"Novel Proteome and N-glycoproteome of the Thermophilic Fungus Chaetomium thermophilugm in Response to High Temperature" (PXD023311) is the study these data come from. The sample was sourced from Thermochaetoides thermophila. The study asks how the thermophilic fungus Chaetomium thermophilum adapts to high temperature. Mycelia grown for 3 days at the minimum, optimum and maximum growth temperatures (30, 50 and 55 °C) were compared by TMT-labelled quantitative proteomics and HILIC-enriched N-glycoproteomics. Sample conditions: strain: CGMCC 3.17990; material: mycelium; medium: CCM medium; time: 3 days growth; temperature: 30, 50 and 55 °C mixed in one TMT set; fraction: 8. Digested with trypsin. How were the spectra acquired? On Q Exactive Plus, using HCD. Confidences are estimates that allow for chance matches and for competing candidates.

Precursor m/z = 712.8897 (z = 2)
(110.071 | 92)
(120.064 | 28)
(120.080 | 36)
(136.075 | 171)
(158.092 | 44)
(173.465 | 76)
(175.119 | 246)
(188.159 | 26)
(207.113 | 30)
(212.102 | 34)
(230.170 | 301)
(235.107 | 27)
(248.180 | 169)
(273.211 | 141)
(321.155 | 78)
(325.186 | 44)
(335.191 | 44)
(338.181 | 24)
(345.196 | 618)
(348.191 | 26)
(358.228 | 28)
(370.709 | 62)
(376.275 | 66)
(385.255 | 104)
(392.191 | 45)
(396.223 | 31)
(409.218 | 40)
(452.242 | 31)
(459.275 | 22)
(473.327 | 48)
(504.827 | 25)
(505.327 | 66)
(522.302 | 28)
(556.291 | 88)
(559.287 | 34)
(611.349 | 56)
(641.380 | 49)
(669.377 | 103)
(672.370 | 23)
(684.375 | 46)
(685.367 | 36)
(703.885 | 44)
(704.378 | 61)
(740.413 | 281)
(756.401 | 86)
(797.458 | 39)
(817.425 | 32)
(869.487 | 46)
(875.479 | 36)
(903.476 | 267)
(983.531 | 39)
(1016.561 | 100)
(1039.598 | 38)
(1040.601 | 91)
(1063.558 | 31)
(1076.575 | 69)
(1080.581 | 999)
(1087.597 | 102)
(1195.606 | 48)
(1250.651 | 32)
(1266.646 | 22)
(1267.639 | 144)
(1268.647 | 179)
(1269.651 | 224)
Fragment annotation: y1 = 175.119 | y2 = 338.181 | y3 = 409.218 | y4 = 522.302 | y5 = 685.367 | y6 = 756.401 | y7 = 869.487 | y8 = 983.531 | y9 = 1080.581 | b1 = 345.196 | b3 = 556.291 | b4 = 669.377 | b5 = 740.413 | b6 = 903.476 | b7 = 1016.561 | b8 = 1087.597 | b9 = 1250.651 | y1-NH3 = 158.092 | y2-NH3 = 321.155 | y3-NH3 = 392.191 | y9-NH3 = 1063.558 | a4 = 641.380 | a6 = 875.479 | precursor-H2O^2 = 703.885 | precursor-NH3^2 = 704.378 | int(AY-CO) = 207.113 | int(PN) = 212.102 | int(AY) = 235.107 | int(PNL) = 325.186 | int(LAY) = 348.191 | int(PNLA) = 396.223 | int(PNLAY) = 559.287 | int(PNLAYI) = 672.370 | Imm-Y = 136.075 | tag ion = 230.170
Likeliest peptide: [TMT6plex]-DPNLAYIAYR (near certain, 99%)
Modifications: a TMT 6/10/11-plex tag on the N-terminus
Precursor error: -1.0 ppm
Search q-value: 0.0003
Protein: Clathrin heavy chain (CTHT_0072960, G0SHQ1)
Protein positions: 921-930
Organism: Chaetomium thermophilum
Stretches of unproven order: none